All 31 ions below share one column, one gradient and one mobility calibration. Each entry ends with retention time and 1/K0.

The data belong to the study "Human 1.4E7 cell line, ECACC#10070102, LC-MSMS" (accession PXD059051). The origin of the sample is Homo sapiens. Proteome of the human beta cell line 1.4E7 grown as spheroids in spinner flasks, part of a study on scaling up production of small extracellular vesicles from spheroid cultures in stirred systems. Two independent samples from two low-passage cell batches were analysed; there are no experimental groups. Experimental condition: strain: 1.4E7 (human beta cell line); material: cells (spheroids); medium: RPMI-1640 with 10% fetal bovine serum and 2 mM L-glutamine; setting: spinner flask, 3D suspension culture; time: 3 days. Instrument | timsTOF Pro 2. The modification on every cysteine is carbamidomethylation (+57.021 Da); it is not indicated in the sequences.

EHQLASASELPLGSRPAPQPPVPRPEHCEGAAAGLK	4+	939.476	22.9	1.074
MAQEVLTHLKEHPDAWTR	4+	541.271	24.4	0.860
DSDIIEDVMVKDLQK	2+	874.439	37.4	1.134
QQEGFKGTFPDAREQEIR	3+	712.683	18.6	0.891
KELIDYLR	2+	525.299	28.7	0.865
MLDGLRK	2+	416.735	11.2	0.773
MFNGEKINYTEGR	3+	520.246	17.0	0.808
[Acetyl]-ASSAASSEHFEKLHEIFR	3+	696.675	28.1	0.937
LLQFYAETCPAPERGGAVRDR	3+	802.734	23.7	0.951
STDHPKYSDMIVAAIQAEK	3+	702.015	33.1	0.971
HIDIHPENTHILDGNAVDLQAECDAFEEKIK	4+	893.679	32.9	1.072
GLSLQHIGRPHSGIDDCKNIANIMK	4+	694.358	24.8	0.957
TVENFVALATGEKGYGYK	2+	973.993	33.2	1.210
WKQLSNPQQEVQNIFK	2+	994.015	32.6	1.163
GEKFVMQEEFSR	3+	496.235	22.1	0.760
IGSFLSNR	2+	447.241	19.9	0.779
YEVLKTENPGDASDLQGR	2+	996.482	18.3	1.127
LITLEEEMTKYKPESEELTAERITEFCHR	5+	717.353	34.0	0.938
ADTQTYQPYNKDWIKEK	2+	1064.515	18.9	1.165
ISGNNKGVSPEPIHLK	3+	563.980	14.1	0.839
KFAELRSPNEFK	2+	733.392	16.2	0.998
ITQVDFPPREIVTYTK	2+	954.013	31.0	1.187
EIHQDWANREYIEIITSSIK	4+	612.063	38.3	0.833
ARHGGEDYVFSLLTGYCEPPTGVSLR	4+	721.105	39.1	0.921
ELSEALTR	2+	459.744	14.2	0.787
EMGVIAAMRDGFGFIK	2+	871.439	41.3	1.151
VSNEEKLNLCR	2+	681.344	12.5	0.973
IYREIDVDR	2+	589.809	13.3	0.895
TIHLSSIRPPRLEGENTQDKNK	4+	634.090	19.2	0.895
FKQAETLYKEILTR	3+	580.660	29.3	0.823
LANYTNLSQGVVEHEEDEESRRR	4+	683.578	21.4	0.886